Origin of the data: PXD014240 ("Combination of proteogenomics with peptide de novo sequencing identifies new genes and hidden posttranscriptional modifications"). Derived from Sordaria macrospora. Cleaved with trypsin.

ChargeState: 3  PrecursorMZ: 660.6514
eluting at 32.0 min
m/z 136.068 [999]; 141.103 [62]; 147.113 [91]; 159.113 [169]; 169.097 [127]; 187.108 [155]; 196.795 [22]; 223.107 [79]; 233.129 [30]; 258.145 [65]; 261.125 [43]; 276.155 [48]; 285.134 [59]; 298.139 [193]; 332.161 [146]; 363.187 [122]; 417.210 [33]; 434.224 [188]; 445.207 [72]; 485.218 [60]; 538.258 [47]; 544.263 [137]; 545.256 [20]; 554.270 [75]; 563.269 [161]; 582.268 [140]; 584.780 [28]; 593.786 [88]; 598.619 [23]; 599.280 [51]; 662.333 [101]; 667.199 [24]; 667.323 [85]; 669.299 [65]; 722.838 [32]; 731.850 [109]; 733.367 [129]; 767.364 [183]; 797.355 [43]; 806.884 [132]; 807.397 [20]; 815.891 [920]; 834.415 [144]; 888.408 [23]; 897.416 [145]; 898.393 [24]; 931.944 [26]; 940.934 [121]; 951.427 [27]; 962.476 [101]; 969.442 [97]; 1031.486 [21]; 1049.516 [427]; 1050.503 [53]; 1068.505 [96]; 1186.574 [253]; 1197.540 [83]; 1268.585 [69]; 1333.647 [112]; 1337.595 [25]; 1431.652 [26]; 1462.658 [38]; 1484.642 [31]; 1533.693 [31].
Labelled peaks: 147.113 [y1+ +K], 276.155 [y2+ +E], 363.187 [y3+ +S], 434.224 [y4+ +A], 563.269 [y5+ +E], 662.333 [y6+ +V], 733.367 [y7+ +A], 834.415 [y8+ +T], 962.476 [y9+ +Q], 1049.516 [y10+ +S], 1186.574 [y11+ +H], 593.786 [y11++], 1333.647 [y12+ +F], 667.323 [y12++], 1462.658 [y13+ +E], 731.850 [y13++], 1533.693 [y14+ +A], 767.364 [y14++], 815.891 [y15++ +P], 544.263 [y15+++], 897.416 [y16++ +Y], 598.619 [y16+++], 940.934 [y17++ +S], 187.108 [b2+ +VS], 258.145 [y2-H2O+], 545.256 [y5-H2O+], 1031.486 [y10-H2O+], 584.780 [y11-H2O++], 722.838 [y13-H2O++], 806.884 [y15-H2O++], 888.408 [y16-H2O++], 931.944 [y17-H2O++], 169.097 [b2-H2O+], 332.161 [b3-H2O+], 159.113 [a2+], 233.129 [int YP-CO], 261.125 [int YP], 285.134 [int FH], 298.139 [int PAE], 445.207 [int PAEF], 582.268 [int PAEFH], 669.299 [int PAEFHS]
Interpretation: VSYPAEFHSQTAVEASEK - secure, 99%
Mods: none
Chemical formula: C87H130N22O31
Mass error: +2.6 ppm
Intensity explained: 72%
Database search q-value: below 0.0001
Protein: 2-methylcitrate dehydratase (SMACR_01359, A0A8S8ZW27)
Residues: 358-375
Stretches of unproven order: none